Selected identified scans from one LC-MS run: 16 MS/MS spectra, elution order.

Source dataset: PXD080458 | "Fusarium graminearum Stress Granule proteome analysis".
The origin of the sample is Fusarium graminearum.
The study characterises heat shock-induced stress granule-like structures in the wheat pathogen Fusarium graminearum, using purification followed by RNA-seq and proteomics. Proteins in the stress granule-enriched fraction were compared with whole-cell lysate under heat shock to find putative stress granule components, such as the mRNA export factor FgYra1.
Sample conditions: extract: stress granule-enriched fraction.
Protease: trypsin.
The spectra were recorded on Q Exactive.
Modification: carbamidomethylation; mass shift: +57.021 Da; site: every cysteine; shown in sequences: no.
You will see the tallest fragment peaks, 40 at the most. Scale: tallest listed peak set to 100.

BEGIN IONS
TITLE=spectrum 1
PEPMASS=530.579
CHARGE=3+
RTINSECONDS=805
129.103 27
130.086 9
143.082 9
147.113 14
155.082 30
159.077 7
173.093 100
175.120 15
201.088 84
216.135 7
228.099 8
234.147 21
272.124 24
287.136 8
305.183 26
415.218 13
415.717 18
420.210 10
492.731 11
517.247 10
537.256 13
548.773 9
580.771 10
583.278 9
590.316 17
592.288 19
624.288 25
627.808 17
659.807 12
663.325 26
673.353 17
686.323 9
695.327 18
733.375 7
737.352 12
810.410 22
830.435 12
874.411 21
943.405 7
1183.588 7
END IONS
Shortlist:
1) AEAASSAQHM[Oxidation]GLDASK - 99%
Chemical formula: C63H104N20O26S; Species: Gibberella zeae
Interpreted peaks:
129.103: y1-H2O
130.086: y1-NH3
143.082: internal AA
147.113: y1
159.077: internal AS
173.093: a2
201.088: b2
216.135: y2-H2O
234.147: y2
272.124: b3
287.136: internal SAQ
305.183: y3
420.210: y4
492.731: y9-H2O^2
537.256: y10^2
548.773: y11-CH4SO^2
580.771: y11^2
590.316: y6
592.288: y12-CH4SO^2
624.288: y12^2
627.808: y13-CH4SO^2
659.807: y13^2
663.325: y14-CH4SO^2
673.353: y7-CH4SO
686.323: y14-H2O^2
695.327: y14^2
737.352: y7
810.410: y8-CH4SO
874.411: y8

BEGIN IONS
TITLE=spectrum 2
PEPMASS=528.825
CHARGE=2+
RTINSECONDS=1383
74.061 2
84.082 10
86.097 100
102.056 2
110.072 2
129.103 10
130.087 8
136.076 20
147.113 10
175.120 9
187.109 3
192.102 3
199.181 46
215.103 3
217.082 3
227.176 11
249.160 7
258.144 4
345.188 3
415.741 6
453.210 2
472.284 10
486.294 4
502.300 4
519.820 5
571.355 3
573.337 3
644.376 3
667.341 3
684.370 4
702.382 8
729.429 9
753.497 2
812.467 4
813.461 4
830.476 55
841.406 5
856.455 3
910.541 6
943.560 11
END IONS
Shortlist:
1) LLTSRPLEK - 99%
Chemical formula: C47H85N13O14; Species: Gibberella zeae
Interpreted peaks:
74.061: Imm-T
84.082: Imm-K-NH3
86.097: Imm-L/I
102.056: Imm-E
129.103: y1-H2O
130.087: y1-NH3
147.113: y1
199.181: a2
227.176: b2
258.144: y2-H2O
345.188: internal TSR
415.741: y7^2
472.284: y8^2
486.294: y4
519.820: precursor-H2O^2
571.355: b5
729.429: y6
812.467: y7-H2O
830.476: y7
910.541: b8
943.560: y8

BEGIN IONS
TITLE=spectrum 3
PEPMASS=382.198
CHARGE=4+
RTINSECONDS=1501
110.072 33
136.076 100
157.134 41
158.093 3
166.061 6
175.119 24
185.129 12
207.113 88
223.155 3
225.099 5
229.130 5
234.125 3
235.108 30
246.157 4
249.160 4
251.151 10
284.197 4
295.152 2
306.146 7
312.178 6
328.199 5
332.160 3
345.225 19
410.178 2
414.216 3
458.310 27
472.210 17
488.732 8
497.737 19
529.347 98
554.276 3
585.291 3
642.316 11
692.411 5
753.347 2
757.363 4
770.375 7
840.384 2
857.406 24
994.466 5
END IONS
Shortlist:
1) ALAYIHSQGICHR - 99%
Chemical formula: C66H104N22O18S; Species: Gibberella zeae
Interpreted peaks:
110.072: Imm-H
136.076: Imm-Y
157.134: a2
158.093: y1-NH3
175.119: y1
185.129: b2
223.155: internal IH-CO
225.099: internal HS
251.151: internal IH
295.152: y2-NH3
312.178: y2
332.160: y8^3
410.178: internal HSQG
414.216: internal YIH
472.210: y3
488.732: y8-H2O^2
497.737: y8^2
554.276: y9^2
585.291: y4
642.316: y5
753.347: y6-NH3
770.375: y6
840.384: y7-NH3
857.406: y7
994.466: y8
Another precursor seems to contribute: AYAIVAR, charge 2, m/z 382.23; its peaks: b2 235.108, y2 246.157, b3 306.146, y3 345.225, y4 458.310, y5 529.347, y6 692.411

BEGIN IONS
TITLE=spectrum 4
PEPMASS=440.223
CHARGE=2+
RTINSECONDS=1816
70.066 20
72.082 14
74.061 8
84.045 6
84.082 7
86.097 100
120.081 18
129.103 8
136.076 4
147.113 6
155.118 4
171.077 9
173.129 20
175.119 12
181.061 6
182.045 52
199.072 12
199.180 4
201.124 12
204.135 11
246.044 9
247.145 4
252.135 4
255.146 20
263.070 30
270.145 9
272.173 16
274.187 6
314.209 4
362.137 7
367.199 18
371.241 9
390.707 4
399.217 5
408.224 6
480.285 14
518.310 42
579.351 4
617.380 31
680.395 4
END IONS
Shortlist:
1) DM[Oxidation]VFVPR - 99%
Chemical formula: C39H62N10O11S; Species: Gibberella zeae
Interpreted peaks:
70.066: Imm-P
72.082: Imm-V
120.081: Imm-F
175.119: y1
199.072: b2-CH4SO
255.146: y2-NH3
263.070: b2
272.173: y2
362.137: b3
371.241: y3
408.224: precursor-CH4SO^2
518.310: y4
617.380: y5
Another precursor seems to contribute: LSTVLYGK, charge 2, m/z 440.76; its peaks: y1 147.113, b2 201.124, y2 204.135, y3 367.199, y4 480.285, y5 579.351, y6 680.395

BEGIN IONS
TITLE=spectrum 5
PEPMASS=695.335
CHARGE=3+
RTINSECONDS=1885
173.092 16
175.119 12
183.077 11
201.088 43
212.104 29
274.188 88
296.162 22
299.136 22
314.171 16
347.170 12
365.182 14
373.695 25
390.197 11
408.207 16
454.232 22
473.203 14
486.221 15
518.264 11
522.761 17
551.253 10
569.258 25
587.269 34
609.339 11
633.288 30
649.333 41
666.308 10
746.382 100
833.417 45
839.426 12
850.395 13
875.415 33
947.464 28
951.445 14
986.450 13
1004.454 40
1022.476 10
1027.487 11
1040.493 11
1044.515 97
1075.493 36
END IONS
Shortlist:
1) TPTDATPPSTAPNSPPYDVR - 90%
Chemical formula: C90H138N24O33; Species: Gibberella zeae
Interpreted peaks:
173.092: internal AT
175.119: y1
212.104: internal PN
274.188: y2
296.162: internal TPP
299.136: internal PNS
365.182: y6-NH3^2
373.695: y6^2
408.207: y7-H2O^2
454.232: internal PPSTA
473.203: internal PPYD
486.221: b5
522.761: y9^2
569.258: b6-H2O
587.269: b6
649.333: y5
666.308: b7-H2O
746.382: y6
833.417: y7
850.395: b9-H2O
947.464: y8
951.445: b10-H2O
1022.476: b11-H2O
1027.487: y9-NH3
1040.493: b11
1044.515: y9

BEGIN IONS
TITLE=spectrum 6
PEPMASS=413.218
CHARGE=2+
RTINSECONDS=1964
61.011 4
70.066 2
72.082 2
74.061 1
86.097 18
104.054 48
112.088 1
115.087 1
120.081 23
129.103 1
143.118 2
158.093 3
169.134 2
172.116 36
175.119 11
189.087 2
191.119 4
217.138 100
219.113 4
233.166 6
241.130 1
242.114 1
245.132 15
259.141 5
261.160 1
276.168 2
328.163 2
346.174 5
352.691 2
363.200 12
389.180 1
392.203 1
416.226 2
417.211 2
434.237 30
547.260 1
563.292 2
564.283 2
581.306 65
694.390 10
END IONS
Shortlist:
1) MLFASTR - 99%
Chemical formula: C36H60N10O10S
Interpreted peaks:
74.061: Imm-T
86.097: Imm-L/I
104.054: Imm-M
112.088: Imm-R-NH3
120.081: Imm-F
158.093: y1-NH3
175.119: y1
189.087: internal ST
191.119: internal FA-CO
217.138: a2
219.113: internal FA
233.166: internal LF-CO
245.132: b2
259.141: y2-NH3
261.160: internal LF
276.168: y2
346.174: y3-NH3
363.200: y3
392.203: b3
416.226: y4-H2O
417.211: y4-NH3
434.237: y4
563.292: y5-H2O
564.283: y5-NH3
581.306: y5
694.390: y6

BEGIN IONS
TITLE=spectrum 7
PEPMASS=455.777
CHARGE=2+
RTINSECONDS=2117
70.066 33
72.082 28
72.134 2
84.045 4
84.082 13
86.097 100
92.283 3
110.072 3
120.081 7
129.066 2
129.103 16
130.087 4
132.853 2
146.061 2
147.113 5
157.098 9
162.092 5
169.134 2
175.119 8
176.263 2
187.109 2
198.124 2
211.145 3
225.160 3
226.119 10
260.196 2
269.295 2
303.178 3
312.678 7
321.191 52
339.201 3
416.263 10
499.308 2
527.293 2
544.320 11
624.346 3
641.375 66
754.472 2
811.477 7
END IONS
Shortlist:
1) VGLPQLQR - 99%
Chemical formula: C40H71N13O11; Species: Gibberella zeae
Interpreted peaks:
70.066: Imm-P
72.082: Imm-V
84.045: Imm-Q-NH3
86.097: Imm-L/I
129.103: a2
157.098: b2
175.119: y1
198.124: internal PQ-CO
211.145: internal LP
226.119: internal PQ
303.178: y2
312.678: y5-NH3^2
321.191: y5^2
339.201: internal LPQ
416.263: y3
527.293: y4-NH3
544.320: y4
624.346: y5-NH3
641.375: y5
811.477: y7

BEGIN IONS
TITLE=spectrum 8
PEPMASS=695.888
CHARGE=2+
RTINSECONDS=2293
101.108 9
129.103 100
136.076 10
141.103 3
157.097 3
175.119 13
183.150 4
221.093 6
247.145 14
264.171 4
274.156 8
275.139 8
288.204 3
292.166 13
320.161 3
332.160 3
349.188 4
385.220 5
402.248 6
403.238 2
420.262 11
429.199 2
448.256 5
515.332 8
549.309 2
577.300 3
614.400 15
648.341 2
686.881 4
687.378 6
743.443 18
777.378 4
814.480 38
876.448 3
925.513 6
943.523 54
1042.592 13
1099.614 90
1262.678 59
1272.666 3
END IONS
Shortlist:
1) KYGVEAEVINLR - 99%
Chemical formula: C62H103N17O19
Interpreted peaks:
101.108: a1
129.103: internal GV-CO
136.076: Imm-Y
157.097: internal GV
175.119: y1
221.093: internal YG
264.171: a2
274.156: b2-H2O
275.139: b2-NH3
288.204: y2
292.166: b2
320.161: internal YGV
332.160: b3-NH3
349.188: b3
385.220: y3-NH3
402.248: y3
420.262: a4
429.199: internal VEAE
448.256: b4
515.332: y4
549.309: a5
577.300: b5
614.400: y5
648.341: b6
686.881: precursor-H2O^2
687.378: precursor-NH3^2
743.443: y6
777.378: b7
814.480: y7
876.448: b8
925.513: y8-H2O
943.523: y8
1042.592: y9
1099.614: y10
1262.678: y11

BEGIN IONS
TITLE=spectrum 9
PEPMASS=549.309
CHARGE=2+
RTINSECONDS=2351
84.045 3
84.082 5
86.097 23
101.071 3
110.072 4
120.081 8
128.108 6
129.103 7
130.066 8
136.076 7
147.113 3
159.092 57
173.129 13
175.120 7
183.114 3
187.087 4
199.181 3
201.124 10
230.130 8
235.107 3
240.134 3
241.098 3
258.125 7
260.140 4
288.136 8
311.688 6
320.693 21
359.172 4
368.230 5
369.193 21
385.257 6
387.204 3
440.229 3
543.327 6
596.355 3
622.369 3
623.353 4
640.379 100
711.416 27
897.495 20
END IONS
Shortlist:
1) VTWAPGTPLR - 99%
Chemical formula: C51H80N14O13; Species: Gibberella zeae
Interpreted peaks:
86.097: Imm-L/I
159.092: Imm-W
173.129: a2
175.120: y1
183.114: b2-H2O
201.124: b2
230.130: internal WA-CO
258.125: internal WA
260.140: internal TW-CO
288.136: internal TW
311.688: y6-H2O^2
320.693: y6^2
359.172: internal TWA
368.230: y3-NH3
369.193: b3-H2O
385.257: y3
387.204: b3
440.229: b4-H2O
543.327: y5
622.369: y6-H2O
623.353: y6-NH3
640.379: y6
711.416: y7
897.495: y8

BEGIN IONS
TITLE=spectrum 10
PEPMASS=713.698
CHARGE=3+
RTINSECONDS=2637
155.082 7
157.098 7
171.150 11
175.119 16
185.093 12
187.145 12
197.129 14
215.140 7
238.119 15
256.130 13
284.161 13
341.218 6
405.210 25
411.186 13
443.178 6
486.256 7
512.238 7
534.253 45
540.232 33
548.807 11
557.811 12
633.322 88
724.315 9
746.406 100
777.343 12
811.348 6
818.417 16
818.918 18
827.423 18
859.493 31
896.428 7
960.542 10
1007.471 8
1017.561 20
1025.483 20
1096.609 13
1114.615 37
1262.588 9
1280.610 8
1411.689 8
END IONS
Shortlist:
1) LTSPSPPSEEPGTILVETER - 99%
Chemical formula: C92H151N23O35; Species: Gibberella zeae
Interpreted peaks:
155.082: internal PG
157.098: internal SP-CO
175.119: y1
185.093: internal SP
187.145: a2
197.129: b2-H2O
215.140: b2
238.119: internal PGT-H2O
256.130: internal PGT
284.161: b3-H2O
405.210: y3
411.186: internal PPSE
443.178: internal PSEE
486.256: b5
534.253: y4
540.232: internal PPSEE
548.807: y10-H2O^2
557.811: y10^2
633.322: y5
746.406: y6
818.417: y15-H2O^2
818.918: y15-H2O^2+i
827.423: y15^2
859.493: y7
960.542: y8
1007.471: b10-H2O
1017.561: y9
1025.483: b10
1096.609: y10-H2O
1114.615: y10
1262.588: b13-H2O
1280.610: b13

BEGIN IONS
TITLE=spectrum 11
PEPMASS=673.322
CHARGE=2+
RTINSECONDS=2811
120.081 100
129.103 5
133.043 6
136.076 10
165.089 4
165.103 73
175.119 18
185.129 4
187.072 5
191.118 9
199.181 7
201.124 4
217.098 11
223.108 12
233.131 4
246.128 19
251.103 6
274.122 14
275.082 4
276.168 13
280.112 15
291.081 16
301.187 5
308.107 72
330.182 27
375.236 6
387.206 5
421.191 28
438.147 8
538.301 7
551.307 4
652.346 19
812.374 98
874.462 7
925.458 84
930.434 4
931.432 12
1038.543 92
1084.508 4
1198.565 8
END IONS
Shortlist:
1) FCLICNYVTR - 99%
Chemical formula: C59H92N16O16S2; Species: Gibberella zeae
Interpreted peaks:
120.081: Imm-F
133.043: Imm-C(cam)
136.076: Imm-Y
175.119: y1
201.124: internal VT
246.128: internal CL-CO
274.122: internal CL
275.082: internal CN
276.168: y2
280.112: a2
308.107: b2
375.236: y3
387.206: internal CLI
421.191: b3
438.147: internal CNY
538.301: y4
652.346: y5
812.374: y6
925.458: y7
1038.543: y8
1198.565: y9

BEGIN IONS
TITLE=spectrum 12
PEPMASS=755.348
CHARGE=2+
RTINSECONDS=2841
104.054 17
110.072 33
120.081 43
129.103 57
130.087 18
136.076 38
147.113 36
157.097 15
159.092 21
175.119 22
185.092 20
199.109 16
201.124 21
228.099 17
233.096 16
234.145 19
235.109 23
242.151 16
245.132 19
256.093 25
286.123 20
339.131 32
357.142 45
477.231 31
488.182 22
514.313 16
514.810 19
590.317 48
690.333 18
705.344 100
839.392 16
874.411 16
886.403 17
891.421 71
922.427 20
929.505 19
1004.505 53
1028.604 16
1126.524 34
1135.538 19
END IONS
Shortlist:
1) DGTTMLWDLNESK - 99%
Chemical formula: C64H100N16O24S; Species: Gibberella zeae
Interpreted peaks:
104.054: Imm-M
129.103: y1-H2O
130.087: y1-NH3
147.113: y1
159.092: Imm-W
233.096: internal TM
234.145: y2
245.132: internal ML
256.093: b3-H2O
357.142: b4-H2O
477.231: y4
488.182: b5-H2O
590.317: y5
705.344: y6
891.421: y7
1004.505: y8
1135.538: y9

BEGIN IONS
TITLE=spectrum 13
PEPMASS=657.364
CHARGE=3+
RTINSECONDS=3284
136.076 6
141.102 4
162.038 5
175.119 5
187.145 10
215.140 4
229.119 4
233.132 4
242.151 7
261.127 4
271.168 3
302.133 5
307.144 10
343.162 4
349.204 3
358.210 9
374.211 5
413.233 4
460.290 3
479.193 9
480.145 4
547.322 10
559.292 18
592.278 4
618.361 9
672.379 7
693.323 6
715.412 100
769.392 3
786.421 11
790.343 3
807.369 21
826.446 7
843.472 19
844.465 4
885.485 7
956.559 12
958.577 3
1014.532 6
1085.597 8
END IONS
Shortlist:
1) M[Oxidation]LLNAINVELQPASVVSR - 99%
Chemical formula: C85H148N24O27S; Species: Gibberella zeae
Interpreted peaks:
175.119: y1
229.119: internal VE
233.132: a2
242.151: internal LQ
261.127: b2
343.162: internal NVE
349.204: y7-H2O^2
358.210: y7^2
374.211: b3
413.233: y8-H2O^2
460.290: y4
547.322: y5
559.292: b5
618.361: y6
672.379: b6
715.412: y7
769.392: b7-NH3
786.421: b7
826.446: y8-NH3
843.472: y8
885.485: b8
956.559: y9
1014.532: b9
1085.597: y10

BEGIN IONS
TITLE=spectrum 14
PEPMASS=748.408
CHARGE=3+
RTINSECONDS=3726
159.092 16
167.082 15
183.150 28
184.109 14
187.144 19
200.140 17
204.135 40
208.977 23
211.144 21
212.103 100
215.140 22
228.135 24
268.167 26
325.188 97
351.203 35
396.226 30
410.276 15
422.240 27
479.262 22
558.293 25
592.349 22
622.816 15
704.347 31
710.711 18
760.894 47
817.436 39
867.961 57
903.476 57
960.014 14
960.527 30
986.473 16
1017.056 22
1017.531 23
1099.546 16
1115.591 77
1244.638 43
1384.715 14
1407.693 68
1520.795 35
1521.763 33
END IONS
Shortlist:
1) IPNLATIIYEPIRPDDAFGK - 99%
Chemical formula: C104H163N25O30; Species: Gibberella zeae
Interpreted peaks:
183.150: a2
184.109: internal PN-CO
187.144: internal TI-CO
200.140: internal NL-CO
204.135: y2
211.144: b2
212.103: internal PN
215.140: internal TI
228.135: internal NL
325.188: b3
351.203: y3
396.226: internal PNLA
422.240: y4
558.293: y10^2
592.349: b6-H2O
622.816: y11^2
704.347: y12^2
710.711: y19^3
760.894: y13^2
817.436: y14^2
867.961: y15^2
903.476: y16^2
960.014: y17^2
1017.056: y18^2
1115.591: y10
1244.638: y11
1407.693: y12
1520.795: y13

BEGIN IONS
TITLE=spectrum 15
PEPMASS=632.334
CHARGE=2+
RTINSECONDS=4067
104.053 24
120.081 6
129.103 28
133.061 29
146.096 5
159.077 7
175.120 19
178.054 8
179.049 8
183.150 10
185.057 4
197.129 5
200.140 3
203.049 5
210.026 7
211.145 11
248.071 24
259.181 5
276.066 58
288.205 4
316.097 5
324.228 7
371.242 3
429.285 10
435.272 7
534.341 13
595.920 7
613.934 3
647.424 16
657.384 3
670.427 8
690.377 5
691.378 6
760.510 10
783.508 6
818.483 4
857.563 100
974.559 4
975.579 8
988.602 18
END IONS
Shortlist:
1) DCMPLIVFIR - 99%
Chemical formula: C57H94N14O14S2; Species: Gibberella zeae
Interpreted peaks:
104.053: Imm-M
120.081: Imm-F
175.120: y1
183.150: internal PL-CO
211.145: internal PL
248.071: a2
276.066: b2
288.205: y2
324.228: internal PLI
429.285: y7^2
435.272: y3
534.341: y4
647.424: y5
760.510: y6
857.563: y7
988.602: y8

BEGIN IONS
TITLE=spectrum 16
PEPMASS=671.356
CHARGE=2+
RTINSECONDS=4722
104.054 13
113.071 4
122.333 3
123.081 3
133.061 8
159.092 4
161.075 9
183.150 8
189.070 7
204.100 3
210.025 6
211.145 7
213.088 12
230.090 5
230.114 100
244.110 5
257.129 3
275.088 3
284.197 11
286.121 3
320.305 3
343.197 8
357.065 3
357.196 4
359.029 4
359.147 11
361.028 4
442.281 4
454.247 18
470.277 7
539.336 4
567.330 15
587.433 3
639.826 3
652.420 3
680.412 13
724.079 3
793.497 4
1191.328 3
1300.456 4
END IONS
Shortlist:
1) GMMPIWGIILPN - 90%
Chemical formula: C63H100N14O14S2; Species: Gibberella zeae
Interpreted peaks:
104.054: Imm-M
133.061: y1
159.092: Imm-W
161.075: a2
183.150: internal PI-CO
189.070: b2
211.145: internal PI
213.088: y2-NH3
230.114: y2
244.110: internal WG
284.197: internal GII
343.197: y3
454.247: internal PIWG
470.277: internal IWGI
567.330: internal PIWGI
680.412: internal PIWGII